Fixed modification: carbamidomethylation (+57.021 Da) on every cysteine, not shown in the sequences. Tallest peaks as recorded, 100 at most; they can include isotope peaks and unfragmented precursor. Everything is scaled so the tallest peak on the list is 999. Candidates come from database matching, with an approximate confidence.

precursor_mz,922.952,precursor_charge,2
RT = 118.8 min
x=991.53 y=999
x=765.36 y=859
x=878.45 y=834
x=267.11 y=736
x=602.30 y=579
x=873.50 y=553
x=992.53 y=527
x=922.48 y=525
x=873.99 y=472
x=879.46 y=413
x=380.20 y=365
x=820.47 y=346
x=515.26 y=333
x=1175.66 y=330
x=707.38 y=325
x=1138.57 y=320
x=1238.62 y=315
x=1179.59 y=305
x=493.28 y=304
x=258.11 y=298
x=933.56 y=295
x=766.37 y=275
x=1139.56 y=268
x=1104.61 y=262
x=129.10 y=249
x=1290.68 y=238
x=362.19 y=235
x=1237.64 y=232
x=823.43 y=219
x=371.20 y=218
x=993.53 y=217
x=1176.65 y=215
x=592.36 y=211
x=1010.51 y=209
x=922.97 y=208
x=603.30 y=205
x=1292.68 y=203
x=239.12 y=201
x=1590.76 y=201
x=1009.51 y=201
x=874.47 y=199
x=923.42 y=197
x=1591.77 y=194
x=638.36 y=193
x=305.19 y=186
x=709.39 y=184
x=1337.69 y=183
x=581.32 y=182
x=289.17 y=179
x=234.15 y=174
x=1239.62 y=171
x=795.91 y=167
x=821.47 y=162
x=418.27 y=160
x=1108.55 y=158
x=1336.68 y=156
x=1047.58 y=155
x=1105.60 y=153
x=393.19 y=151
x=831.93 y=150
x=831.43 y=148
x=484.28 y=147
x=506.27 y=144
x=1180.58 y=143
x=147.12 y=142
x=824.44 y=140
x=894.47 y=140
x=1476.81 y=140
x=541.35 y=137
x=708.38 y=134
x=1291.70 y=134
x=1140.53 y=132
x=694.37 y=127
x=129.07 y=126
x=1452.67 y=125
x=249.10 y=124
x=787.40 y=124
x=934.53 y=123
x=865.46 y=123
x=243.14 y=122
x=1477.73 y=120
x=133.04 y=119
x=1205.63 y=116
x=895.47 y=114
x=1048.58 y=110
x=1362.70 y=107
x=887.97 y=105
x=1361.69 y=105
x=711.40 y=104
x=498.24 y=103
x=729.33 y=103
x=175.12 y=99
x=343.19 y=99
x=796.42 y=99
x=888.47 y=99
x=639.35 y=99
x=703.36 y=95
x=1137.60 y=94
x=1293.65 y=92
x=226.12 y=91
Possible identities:
1. SGTFCLADTCLLLMDK (good, 90%)
Mods: only the fixed ones
Elemental formula: C78H129N19O26S3
Intensity explained: 8%
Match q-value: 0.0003
From protein: Tyrosine-protein phosphatase non-receptor type 1 (PTPN1, P18031)
Residues: 222-237
Taxon: Homo sapiens
Fragment annotation:
y1-H2O+ 129.10
immonium C(cam) 133.04
y1+ 147.12
y3+ 393.19
y4+ 506.27
y7-H2O+ 874.47
y9+ 1108.55
y10+ 1179.59
y11+ 1292.68
b13+ 1452.67

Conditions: The sample is from Homo sapiens. Digestion: trypsin. Fragmentation was carried out by HCD, with Q Exactive as the instrument.